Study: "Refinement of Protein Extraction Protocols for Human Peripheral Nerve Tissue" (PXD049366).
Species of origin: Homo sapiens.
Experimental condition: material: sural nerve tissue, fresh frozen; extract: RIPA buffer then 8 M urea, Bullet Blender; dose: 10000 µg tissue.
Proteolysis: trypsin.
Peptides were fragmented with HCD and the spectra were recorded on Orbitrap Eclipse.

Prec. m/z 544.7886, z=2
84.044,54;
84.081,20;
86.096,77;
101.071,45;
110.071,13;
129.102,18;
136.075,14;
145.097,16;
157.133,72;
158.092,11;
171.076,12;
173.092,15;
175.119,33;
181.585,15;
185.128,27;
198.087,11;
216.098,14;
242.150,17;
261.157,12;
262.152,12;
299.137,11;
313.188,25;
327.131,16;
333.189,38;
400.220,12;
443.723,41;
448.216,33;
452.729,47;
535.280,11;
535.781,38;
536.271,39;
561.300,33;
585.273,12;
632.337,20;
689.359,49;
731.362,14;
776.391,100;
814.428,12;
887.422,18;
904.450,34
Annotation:
- 175.119: y1
- 262.152: y2
- 333.189: y3
- 448.216: y4
- 561.300: y5
- 632.337: y6
- 689.359: y7
- 776.391: y8
- 904.450: y9
- 452.729: y9++
- 185.128: b2
- 313.188: b3
- 400.220: b4
- 158.092: y1-NH3
- 887.422: y9-NH3
- 443.723: y9-H2O++
- 157.133: a2
- 535.781: prec-H2O++
- 536.271: prec-NH3++
- 198.087: internal QS-H2O
- 216.098: internal QS
- 242.150: internal LQ
- 84.044: immonium Q-NH3
- 86.096: immonium L/I
- 101.071: immonium Q
Sequence: ALQSGALDASR, probability 99%
Modified residues: none
Formula: C44H77N15O17
Precursor error: +0.4 ppm
Intensity explained: 81%
Cleavages seen: 9 of 10
From protein: Metalloreductase STEAP4 (STEAP4, Q687X5)
Location: 141-151
Observed mass: 1087.563 Da
Cleavage: one end was not made by the enzyme
Residues whose order the peaks leave open: A1-L2